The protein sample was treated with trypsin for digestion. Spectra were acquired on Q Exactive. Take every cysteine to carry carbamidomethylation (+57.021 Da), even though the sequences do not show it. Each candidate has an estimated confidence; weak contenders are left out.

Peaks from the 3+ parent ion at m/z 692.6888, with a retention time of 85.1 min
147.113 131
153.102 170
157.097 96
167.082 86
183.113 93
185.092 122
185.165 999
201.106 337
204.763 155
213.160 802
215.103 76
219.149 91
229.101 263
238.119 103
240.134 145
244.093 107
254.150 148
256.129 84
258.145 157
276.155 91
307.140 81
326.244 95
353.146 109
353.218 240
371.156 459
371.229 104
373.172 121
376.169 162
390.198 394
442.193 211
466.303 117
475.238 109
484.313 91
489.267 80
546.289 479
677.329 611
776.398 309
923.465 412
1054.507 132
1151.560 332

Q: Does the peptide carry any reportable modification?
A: The answer is no.

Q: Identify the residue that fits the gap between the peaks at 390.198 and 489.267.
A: Between the peaks lies a gap of 99.069, matching valine (V), for which the residue mass is 99.068.

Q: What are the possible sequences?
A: VIISAPSADAPMFVMGVNEK (near certain, 99%)

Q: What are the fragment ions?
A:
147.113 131 y1
153.102 170 ?
157.097 96 GV internal
167.082 86 PS-H2O internal
183.113 93 ?
185.092 122 PS internal
185.165 999 a2
201.106 337 PM-CO internal
204.763 155 ?
213.160 802 b2
215.103 76 ?
219.149 91 ?
229.101 263 PM internal
238.119 103 SAP-H2O internal
240.134 145 ?
244.093 107 NE internal
254.150 148 ?
256.129 84 SAP internal
258.145 157 y2-H2O
276.155 91 y2
307.140 81 ?
326.244 95 b3
353.146 109 ?
353.218 240 ?
371.156 459 PSAD internal
371.229 104 ?
373.172 121 y3-NH3
376.169 162 PMF internal
390.198 394 y3
442.193 211 PSADA internal
466.303 117 b5-H2O
475.238 109 PMFV internal
484.313 91 b5
489.267 80 y4
546.289 479 y5
677.329 611 y6
776.398 309 y7
923.465 412 y8
1054.507 132 y9
1151.560 332 y10

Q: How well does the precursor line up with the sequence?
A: Calculation gives m/z 692.6883, hence an error of +0.7 ppm.